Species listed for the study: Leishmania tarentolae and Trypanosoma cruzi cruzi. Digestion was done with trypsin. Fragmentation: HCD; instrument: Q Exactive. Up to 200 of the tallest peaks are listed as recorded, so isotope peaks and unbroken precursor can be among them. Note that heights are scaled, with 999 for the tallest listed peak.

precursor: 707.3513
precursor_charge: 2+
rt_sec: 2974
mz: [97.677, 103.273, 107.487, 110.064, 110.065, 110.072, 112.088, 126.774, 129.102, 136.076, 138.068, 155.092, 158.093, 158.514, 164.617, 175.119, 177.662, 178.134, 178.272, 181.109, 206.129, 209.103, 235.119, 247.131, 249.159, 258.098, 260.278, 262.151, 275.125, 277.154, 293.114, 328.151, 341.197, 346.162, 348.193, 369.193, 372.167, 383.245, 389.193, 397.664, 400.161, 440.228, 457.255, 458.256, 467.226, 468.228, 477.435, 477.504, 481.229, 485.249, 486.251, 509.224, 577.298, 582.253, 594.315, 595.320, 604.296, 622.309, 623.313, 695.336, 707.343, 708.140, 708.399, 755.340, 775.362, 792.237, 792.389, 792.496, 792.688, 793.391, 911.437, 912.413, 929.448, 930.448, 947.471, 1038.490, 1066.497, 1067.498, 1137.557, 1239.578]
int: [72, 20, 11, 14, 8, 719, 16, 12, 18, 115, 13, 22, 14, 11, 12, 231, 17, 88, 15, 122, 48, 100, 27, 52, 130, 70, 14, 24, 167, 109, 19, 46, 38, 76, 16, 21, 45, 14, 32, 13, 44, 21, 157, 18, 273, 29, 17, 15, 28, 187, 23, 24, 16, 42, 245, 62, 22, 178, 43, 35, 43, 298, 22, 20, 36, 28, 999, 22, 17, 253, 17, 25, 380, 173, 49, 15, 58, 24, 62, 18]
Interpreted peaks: Imm-H (110.072); Imm-R-NH3 (112.088); Imm-Y (136.076); y1-NH3+ (158.093); y1+ (175.119); internal-AH-CO (181.109); internal-AH (209.103); internal-HP (235.119); internal-HH-CO (247.131); a2+ (249.159); internal-HH (275.125); b2+ (277.154); internal-YE (293.114); internal-AHH (346.162); b3+ (348.193); internal-YAH (372.167); a4+ (457.255); a4+ M+1 (458.256); y3+ (467.226); y3+ M+1 (468.228); b4+ (485.249); b4+ M+1 (486.251); internal-YAHH (509.224); y4+ (582.253); a5+ (594.315); a5+ M+1 (595.320); b5-H2O+ (604.296); b5+ (622.309); b5+ M+1 (623.313); y5+ (695.336); y6-NH3+ (775.362); y6+ (792.389); y6+ M+1 (793.391); y7-H2O+ (911.437); y7-NH3+ (912.413); y7+ (929.448); y7+ M+1 (930.448); b8+ (947.471); y8+ (1066.497); y8+ M+1 (1067.498); b10+ (1239.578)
Possible sequences:
#1 LYAHHPIDYER | near certain, 99%
Formula: C65H92N18O18
Theoretical neutral mass: 1412.6837 Da
Mass error: +3.1 ppm
Protein's organism: Leishmania tarentolae